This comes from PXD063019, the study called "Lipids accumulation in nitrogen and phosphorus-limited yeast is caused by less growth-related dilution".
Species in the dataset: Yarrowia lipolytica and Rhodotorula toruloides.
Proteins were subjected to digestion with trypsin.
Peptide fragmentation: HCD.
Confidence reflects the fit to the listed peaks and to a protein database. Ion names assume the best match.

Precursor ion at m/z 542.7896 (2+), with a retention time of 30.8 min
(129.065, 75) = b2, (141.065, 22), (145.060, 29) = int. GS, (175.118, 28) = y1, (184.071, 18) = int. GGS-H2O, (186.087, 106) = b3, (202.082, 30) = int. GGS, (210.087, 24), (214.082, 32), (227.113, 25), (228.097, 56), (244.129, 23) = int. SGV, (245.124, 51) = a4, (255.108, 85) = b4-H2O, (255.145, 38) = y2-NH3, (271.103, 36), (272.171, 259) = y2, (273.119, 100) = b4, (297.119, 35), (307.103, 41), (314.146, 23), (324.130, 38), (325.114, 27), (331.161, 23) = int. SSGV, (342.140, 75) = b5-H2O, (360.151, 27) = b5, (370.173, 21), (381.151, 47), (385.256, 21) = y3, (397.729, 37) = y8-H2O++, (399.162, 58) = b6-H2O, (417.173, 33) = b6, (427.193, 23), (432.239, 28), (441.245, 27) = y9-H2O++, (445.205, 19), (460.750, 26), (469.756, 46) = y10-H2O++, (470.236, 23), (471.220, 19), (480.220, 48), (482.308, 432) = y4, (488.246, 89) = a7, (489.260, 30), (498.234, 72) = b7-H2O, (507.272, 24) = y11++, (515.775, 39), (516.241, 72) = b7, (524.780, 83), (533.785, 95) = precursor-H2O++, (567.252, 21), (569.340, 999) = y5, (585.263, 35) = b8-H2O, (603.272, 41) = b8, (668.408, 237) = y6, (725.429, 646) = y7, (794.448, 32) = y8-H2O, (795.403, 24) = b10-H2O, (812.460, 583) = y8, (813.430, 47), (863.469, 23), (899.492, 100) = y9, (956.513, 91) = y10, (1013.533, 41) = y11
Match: AGGSSGVSPIPR
P(correct): 0.75
Other possibilities: AGGSSGVSPLPR 0.25
Neutral mass: 1083.565 Da